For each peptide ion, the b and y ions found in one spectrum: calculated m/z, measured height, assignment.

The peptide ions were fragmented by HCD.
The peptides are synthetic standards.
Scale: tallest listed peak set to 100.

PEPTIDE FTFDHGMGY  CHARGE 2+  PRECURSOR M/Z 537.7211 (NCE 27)
182.081	32	y1
239.103	35	y2
249.123	34	b2
413.663	5	y7^2
427.165	1	y4
464.187	6	y8^2
564.224	13	y5
648.278	3	b5
679.250	13	y6
705.299	9	b6
826.319	100	y7
836.340	25	b7
893.361	23	b8
927.367	53	y8

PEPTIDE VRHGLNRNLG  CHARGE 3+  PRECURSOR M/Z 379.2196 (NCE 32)
197.121	35	b3^2
225.632	16	b4^2
256.177	28	b2
339.196	12	b6^2
417.246	25	b7^2
450.257	47	b4
459.267	10	y4
474.268	100	b8^2
573.310	63	y5
686.394	11	y6
743.416	17	y7

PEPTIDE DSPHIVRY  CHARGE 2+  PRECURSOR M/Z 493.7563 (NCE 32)
182.081	17	y1
203.066	6	b2
338.182	6	y2
344.200	70	y5^2
392.727	100	y6^2
403.219	12	b7^2
436.243	10	y7^2
437.178	10	b4
437.251	28	y3
550.335	65	y4
649.330	1	b6
687.394	47	y5
784.446	27	y6

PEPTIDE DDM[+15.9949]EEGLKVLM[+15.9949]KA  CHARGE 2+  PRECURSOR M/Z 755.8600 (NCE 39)
218.150	100	y2
231.061	62	b2
365.185	50	y3
378.097	85	b3
478.269	26	y4
507.139	18	b4
577.338	16	y5
636.182	5	b5
693.203	12	b6
705.433	23	y6
806.287	9	b7
875.538	16	y8
1004.581	7	y9
1033.451	11	b9
1146.535	3	b10

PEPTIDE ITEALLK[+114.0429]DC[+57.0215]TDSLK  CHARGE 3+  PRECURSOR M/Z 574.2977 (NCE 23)
147.113	4	y1
215.139	31	b2
260.197	1	y2
344.182	3	b3
347.229	4	y3
415.219	10	b4
419.684	2	y7^2
442.266	1	b7^2
462.256	3	y4
499.779	2	b8^2
528.303	10	b5
540.753	20	y8^2
563.304	6	y5
597.295	26	y9^2
641.387	4	b6
653.837	18	y10^2
689.356	28	y11^2
723.334	8	y6
753.877	100	y12^2
804.401	100	y13^2
838.361	27	y7
1080.499	11	y8
1193.583	5	y9

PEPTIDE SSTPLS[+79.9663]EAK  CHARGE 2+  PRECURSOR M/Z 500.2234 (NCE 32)
147.113	29	y1
175.071	27	b2
218.150	37	y2
347.193	9	y3
362.667	100	y6^2
413.191	17	y7^2
514.191	11	y4
724.328	88	y6
825.375	14	y7